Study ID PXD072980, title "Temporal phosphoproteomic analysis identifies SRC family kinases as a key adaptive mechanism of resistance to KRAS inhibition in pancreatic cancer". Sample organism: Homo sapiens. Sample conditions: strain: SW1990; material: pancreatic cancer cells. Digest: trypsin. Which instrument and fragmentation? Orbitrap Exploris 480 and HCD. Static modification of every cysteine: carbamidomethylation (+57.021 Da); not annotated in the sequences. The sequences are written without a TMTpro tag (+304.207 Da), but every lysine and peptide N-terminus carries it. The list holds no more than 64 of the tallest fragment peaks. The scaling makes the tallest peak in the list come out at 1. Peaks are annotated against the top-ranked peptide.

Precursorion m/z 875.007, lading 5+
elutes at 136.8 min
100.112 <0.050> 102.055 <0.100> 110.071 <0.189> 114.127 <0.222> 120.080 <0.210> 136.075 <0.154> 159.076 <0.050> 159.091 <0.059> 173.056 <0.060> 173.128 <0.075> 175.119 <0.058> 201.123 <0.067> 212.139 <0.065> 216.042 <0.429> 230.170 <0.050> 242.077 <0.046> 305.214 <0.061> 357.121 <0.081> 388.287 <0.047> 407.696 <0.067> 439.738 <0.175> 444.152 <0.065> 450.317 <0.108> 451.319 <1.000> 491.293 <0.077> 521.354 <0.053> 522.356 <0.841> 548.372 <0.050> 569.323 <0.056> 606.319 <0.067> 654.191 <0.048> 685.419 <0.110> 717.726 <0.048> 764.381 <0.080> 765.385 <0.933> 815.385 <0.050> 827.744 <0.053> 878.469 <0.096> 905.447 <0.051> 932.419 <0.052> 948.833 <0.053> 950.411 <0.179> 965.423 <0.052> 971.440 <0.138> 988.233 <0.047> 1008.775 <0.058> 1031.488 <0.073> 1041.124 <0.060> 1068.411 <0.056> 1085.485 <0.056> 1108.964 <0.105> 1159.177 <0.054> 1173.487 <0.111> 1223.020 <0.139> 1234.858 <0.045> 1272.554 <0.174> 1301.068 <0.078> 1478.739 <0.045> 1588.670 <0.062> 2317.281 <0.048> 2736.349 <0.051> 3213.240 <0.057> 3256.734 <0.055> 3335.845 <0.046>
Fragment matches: 451.319 y1, 522.356 y2, 765.385 y3, 878.469 y4, 439.738 y4++, 491.293 b1, 606.319 b2, 971.440 b5, 1085.485 b6, 950.411 b13++, 1108.964 b16++, 1173.487 b17++, 1223.020 b18++, 1272.554 b19++, 1301.068 b20++, 1008.775 b24+++, 1041.124 b25+++, 905.447 y14-H2O++, 173.056 int(DG), 173.128 int(SL-CO), 201.123 int(SL), 357.121 int(LY(ph)), 444.152 int(SLY(ph)), 102.055 Imm-E, 110.071 Imm-H, 120.080 Imm-F, 136.075 Imm-Y, 159.091 Imm-W, 216.042 Imm-Y(ph), 305.214 cleaved tag
Potential peptides:
* WDSYDNFSGHRDDGMEEVVGHTQGPLDGSLY(ph)AK, secure, 99%
Modified residues: phosphorylation on Y31 | Backbone bonds with an ion: 16 of 32 | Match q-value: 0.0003 | Protein's organism: Homo sapiens